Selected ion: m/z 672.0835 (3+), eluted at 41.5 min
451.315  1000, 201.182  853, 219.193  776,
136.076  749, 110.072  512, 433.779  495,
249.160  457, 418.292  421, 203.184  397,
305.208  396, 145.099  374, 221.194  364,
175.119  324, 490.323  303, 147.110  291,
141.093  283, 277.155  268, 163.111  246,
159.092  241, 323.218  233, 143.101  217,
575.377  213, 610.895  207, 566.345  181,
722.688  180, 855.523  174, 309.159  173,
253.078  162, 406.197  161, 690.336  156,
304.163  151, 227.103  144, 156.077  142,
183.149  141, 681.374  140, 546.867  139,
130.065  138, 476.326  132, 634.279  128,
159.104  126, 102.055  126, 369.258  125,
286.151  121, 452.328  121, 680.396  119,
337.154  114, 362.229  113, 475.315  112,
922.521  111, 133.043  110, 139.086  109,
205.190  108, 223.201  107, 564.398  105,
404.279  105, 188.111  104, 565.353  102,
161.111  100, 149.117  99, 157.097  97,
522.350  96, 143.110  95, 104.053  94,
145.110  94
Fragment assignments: y1+ +K(itraq8) 451.315; y2+ +D 566.345; y3+ +D 681.374; y6+ +GAL 922.521; b1++ +(itraq8)-K(itraq8) 369.258; b2++ +E 433.779; b3++ +I 490.323; b4++ +L 546.867; b5++ +G 575.377; b6++ +A 610.895; imm E 102.055
Suggested sequence: (itraq8)-K(itraq8)EILGALDDK(itraq8)
ID confidence: 99%
Other possibilities: none found
PTMs: an iTRAQ 8-plex tag on the N-terminus, an iTRAQ 8-plex tag on K1 and an iTRAQ 8-plex tag on K10
Calculated mass: 2013.2238 Da
Precursor error: +2.4 ppm
Intensity explained: 21%
Bonds covered: 9 of 9
From protein: Troponin-C isoform 6 (C7M84_011368, A0A3R7M914)
Protein positions: 17-26
Specificity: one end was not made by the enzyme

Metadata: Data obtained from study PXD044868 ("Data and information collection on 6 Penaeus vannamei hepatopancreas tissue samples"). Organism(s): Penaeus vannamei. Sample details: material: hepatopancreas; treatment: white spot syndrome virus infection; time: 12 h post infection. The proteins were cleaved with trypsin. The peptides were measured on Q Exactive HF.